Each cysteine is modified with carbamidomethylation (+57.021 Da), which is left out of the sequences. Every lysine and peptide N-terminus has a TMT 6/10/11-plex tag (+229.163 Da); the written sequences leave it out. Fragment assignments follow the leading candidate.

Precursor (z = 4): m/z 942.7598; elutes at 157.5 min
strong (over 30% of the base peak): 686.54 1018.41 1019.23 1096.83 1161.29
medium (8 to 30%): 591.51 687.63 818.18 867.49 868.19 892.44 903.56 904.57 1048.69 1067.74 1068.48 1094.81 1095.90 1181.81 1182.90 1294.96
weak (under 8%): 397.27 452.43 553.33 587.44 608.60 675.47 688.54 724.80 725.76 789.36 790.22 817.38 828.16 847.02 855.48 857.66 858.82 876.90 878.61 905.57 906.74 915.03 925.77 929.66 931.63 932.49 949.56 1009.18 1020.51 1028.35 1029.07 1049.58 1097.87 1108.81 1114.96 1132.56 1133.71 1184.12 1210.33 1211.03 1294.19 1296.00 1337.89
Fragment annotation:
  591.51 y3 +SQK
  903.56 y6 +PTN
  452.43 y6^2
  855.48 y14^2
  1018.41 y17^2 +PEV
  1067.74 y18^2 +V
  1095.90 y19^2 +G
  1210.33 y21^2 +VE
  1294.19 y23^2 +PA
  1337.89 y24^2 +S
  587.44 b3 +FPL
  686.54 b4 +V
  1094.81 b8
  1181.81 b9 +S
  818.18 b14^2 or y13-H2O^2
  687.63 b4+i
  904.57 y6+i
Shortlist:
#1 FPLVPPTLSPAVEGVPEVGETTITGM[Oxidation]PTNSQK (confidence 90%)
Modifications: oxidation on M26; Mass error: -0.2 ppm; Explained intensity: 46%; Bonds covered: 11 of 31; Protein match: Ribosome biogenesis protein YTM1 (PAPYR_5382, A0ABQ8UKU6); Residues: 436-467; Protein's organism: Paratrimastix pyriformis; Stretches of unproven order: F1-L3, P5-L8, P10-A11, V12-E13, P16-V18, G19-M26, P27-N29, S30-K32

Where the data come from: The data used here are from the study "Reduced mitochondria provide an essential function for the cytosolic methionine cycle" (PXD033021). The sample comes from Paratrimastix pyriformis. Recorded for this sample: material: cells; tmt channels: differential centrifugation subcellular fractions (LOPIT). Enzyme used for proteolysis: trypsin. MS instrument: Orbitrap Fusion | fragmentation: CID. MS2 resolution: low (0.5 m/z tolerance).